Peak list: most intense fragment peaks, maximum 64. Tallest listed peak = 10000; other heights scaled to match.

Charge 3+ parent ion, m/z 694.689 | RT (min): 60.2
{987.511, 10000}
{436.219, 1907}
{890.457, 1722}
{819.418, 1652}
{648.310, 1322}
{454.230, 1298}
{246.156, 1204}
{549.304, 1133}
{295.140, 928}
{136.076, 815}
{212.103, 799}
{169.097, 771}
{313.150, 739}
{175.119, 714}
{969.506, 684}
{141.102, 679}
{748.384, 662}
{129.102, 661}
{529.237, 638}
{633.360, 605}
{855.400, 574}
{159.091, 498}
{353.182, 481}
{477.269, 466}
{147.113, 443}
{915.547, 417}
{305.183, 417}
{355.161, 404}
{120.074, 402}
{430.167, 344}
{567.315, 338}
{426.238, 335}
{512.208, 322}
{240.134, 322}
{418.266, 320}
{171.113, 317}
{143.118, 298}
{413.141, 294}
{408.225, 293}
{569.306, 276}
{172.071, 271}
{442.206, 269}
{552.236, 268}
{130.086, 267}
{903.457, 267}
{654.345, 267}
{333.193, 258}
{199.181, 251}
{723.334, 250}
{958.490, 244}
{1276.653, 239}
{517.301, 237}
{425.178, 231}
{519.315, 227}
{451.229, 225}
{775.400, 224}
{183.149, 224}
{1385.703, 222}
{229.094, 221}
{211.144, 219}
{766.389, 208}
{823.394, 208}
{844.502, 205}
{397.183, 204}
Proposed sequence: (+27.99)-LPNTLSGGGGNVPAADNTLGTK (75%); alternatively LPNT(+27.99)LSGGGGNVPAADNTLGTK (5%); alternatively something else (20%)
These differ only in where the modification sits.
Species: Candidatus Methylomirabilis
Peak labels for the first candidate: {"987.511": "y10", "436.219": "b4-H2O", "890.457": "y9", "819.418": "y8", "454.230": "b4", "549.304": "b5-H2O", "295.140": "int PNT-H2O", "212.103": "int PN", "169.097": "int PA", "313.150": "int PNT", "969.506": "y10-H2O", "141.102": "int PA-CO", "748.384": "y7", "129.102": "y1-H2O", "633.360": "y6", "353.182": "b3", "147.113": "y1", "305.183": "y3", "355.161": "int PAAD", "567.315": "b5", "426.238": "a4", "240.134": "int PAA", "418.266": "y4", "171.113": "int LG", "143.118": "int LG-CO", "172.071": "int GN", "130.086": "y1-NH3", "654.345": "b6", "519.315": "y5", "229.094": "int GGN", "211.144": "a2"}

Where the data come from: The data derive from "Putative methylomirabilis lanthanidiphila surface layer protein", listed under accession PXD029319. In terms of species, the sample is from Candidatus Methylomirabilis lanthanidiphila. Sample conditions: material: enriched S-layer patches from bioreactor enrichment culture; medium: nitrite mineral medium with methane; extract: S-layer enrichment (SDS boiling, ultracentrifugation). Peptides were generated by digestion with trypsin. The instrument used was Q Exactive.